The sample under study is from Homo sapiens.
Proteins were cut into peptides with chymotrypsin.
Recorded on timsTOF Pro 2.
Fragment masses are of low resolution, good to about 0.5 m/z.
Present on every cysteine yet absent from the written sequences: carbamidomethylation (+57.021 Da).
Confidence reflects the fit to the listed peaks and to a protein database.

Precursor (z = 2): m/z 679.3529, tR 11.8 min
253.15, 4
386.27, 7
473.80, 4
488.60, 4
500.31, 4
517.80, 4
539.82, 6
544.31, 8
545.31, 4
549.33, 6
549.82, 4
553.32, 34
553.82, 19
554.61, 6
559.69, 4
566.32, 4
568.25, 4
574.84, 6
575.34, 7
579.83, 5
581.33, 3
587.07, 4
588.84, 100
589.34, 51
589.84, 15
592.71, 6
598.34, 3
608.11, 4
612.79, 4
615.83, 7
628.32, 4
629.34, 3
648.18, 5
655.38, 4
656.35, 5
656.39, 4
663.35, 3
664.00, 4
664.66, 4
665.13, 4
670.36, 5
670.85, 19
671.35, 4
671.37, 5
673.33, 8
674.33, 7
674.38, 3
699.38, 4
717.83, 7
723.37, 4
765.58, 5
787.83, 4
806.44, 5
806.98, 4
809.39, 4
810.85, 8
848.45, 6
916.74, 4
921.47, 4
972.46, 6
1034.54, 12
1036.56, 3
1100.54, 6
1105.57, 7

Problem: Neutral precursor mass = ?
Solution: Neutral mass: 1356.691 Da; formula: (m/z − 1.00728) × 2.

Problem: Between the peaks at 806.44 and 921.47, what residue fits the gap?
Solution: The observed gap, 115.03, agrees with the residue mass of aspartate (D), 115.03.

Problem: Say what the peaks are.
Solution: y2 +AY (253.15); y7 (809.39); y8 +Y (972.46); y9 +K (1100.54); b3 +KEK (386.27); b4 +Y (549.33); b6 +EK (806.44); b7 +D (921.47); b8 +I (1034.54); b9 +A (1105.57); b9++ (553.32); b10++ +A (588.84); y6-NH3 (663.35); b9-H2O++ (544.31)

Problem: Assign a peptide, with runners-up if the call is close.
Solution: KEKYEKDIAAY [99%]

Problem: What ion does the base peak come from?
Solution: You are looking at b10++ at m/z 588.84, which corresponds to the first 10 residues (KEKYEKDIAA), charge 2+.

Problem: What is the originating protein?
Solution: High mobility group protein B1 (HMGB1, P09429), residues 152 to 162 (not unique: other genes encoding it, 2).